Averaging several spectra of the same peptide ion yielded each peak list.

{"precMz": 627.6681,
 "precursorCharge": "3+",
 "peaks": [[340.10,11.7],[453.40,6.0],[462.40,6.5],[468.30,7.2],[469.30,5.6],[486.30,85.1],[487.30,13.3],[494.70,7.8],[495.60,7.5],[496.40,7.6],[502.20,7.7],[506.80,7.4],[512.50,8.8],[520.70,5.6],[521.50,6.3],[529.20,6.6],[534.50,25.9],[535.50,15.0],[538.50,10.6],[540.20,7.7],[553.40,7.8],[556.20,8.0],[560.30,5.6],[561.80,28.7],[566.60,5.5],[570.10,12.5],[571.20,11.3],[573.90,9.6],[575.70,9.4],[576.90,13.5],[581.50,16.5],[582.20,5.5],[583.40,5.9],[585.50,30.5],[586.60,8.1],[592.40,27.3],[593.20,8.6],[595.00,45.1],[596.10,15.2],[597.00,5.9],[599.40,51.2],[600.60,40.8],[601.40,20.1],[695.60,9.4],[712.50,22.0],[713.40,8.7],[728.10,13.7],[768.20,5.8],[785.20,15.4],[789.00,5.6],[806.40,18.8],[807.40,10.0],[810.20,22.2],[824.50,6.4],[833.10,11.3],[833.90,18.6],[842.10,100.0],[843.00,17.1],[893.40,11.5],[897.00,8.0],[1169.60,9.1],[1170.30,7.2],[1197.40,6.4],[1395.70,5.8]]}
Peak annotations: [(842.10, "y14++"), (486.30, "y4"), (599.40, "y5"), (595.00, "y10++"), (585.50, "b10++"), (561.80, "y14+++"), (712.50, "y6"), (806.40, "b7"), (785.20, "y13++"), (728.10, "y12++"), (487.30, "y4 isotope"), (893.40, "b8"), (833.10, "y14-H2O++"), (538.50, "y9++"), (807.40, "b7 isotope"), (1169.60, "b10"), (713.40, "y6 isotope"), (494.70, "y8++"), (468.30, "y4-H2O"), (824.50, "y7-NH3"), (1395.70, "b12"), (520.70, "b9++")]
ID: VVNNHELSM(+15.99)EIIPNKK (almost certain, 99%)
Modifications: oxidation on M9 | Elemental formula: C81H137N23O26S | Share of listed intensity explained: 53% | Bond coverage: 10 of 15 | From protein: Probable UTP--glucose-1-phosphate uridylyltransferase (fyu1, P78811) | Taxon: Schizosaccharomyces pombe | Residues the ladder does not order: H5-E6, P13-K16

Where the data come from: Biological source: Schizosaccharomyces pombe. For these spectra the fragmentation method was CID. Fragment m/z values are accurate only to about 0.5.